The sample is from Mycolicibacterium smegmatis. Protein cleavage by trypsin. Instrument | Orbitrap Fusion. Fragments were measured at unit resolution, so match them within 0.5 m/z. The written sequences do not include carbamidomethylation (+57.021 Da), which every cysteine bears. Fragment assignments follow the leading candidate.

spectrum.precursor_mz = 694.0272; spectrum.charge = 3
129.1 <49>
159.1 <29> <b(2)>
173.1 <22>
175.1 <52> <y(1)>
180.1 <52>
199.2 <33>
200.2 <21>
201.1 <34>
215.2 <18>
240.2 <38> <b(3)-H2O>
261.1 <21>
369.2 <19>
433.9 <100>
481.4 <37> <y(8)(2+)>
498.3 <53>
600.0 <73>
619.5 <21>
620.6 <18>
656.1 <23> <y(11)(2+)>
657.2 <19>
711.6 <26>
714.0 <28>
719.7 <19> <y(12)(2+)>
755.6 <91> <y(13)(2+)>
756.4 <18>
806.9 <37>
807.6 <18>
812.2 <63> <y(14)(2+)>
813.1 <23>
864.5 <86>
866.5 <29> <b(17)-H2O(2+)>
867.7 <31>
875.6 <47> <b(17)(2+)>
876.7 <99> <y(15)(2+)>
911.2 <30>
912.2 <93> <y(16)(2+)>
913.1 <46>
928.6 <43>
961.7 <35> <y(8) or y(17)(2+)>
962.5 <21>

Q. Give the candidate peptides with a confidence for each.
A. ASVAELAQAYDVTTETVRR
Confidence: 99%

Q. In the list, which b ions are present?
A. b2 and b17.

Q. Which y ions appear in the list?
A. y1, y8, y11, y12, y13, y14, y15 and y16.

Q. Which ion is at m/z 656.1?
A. It is y(11)(2+) at m/z 656.1: the last 11 residues (AYDVTTETVRR), charge 2+.

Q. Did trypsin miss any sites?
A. Cleavage did not occur after R18; the total is 1.